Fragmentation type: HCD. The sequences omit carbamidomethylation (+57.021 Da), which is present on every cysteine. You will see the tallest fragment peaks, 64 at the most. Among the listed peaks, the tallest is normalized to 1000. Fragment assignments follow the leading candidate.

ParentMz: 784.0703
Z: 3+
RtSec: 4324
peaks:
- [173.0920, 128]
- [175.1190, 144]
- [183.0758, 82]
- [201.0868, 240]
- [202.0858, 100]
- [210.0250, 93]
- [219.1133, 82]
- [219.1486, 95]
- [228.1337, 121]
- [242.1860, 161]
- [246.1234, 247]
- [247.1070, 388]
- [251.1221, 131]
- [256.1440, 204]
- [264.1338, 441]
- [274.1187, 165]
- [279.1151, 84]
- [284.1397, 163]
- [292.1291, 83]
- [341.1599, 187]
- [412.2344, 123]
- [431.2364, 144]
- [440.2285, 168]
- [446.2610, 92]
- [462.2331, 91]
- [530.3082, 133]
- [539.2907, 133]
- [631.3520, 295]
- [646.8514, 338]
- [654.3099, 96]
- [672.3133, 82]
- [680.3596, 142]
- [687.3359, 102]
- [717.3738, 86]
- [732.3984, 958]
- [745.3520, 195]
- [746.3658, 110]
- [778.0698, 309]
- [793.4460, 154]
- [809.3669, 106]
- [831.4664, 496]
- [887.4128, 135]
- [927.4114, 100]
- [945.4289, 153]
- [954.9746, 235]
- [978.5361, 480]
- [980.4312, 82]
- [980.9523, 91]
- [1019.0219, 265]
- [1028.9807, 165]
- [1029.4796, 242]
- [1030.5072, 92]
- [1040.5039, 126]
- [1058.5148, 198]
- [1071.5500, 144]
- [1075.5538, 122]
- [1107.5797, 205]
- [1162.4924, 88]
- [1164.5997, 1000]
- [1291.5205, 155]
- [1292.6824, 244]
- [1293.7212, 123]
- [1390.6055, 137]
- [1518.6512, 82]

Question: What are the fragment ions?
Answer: 175.1190 y1 | 431.2364 y3 | 530.3082 y4 | 631.3520 y5 | 732.3984 y6 | 831.4664 y7 | 978.5361 y8 | 1107.5797 y9 | 1164.5997 y10 | 646.8514 y11^2 | 954.9746 y16^2 | 1019.0219 y17^2 | 717.3738 y18^3 | 201.0868 b2 | 672.3133 b6 | 945.4289 b8 | 1058.5148 b9 | 183.0758 b2-H2O | 654.3099 b6-H2O | 927.4114 b8-H2O | 1040.5039 b9-H2O | 173.0920 a2 | 778.0698 p-H2O^3 | 228.1337 internal-VQ | 242.1860 internal-LK | 246.1234 internal-SW-CO | 274.1187 internal-SW | 462.2331 internal-KGEF

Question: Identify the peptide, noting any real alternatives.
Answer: EALKDDSWLKGEFVTTVQQR
Confidence: high, 99%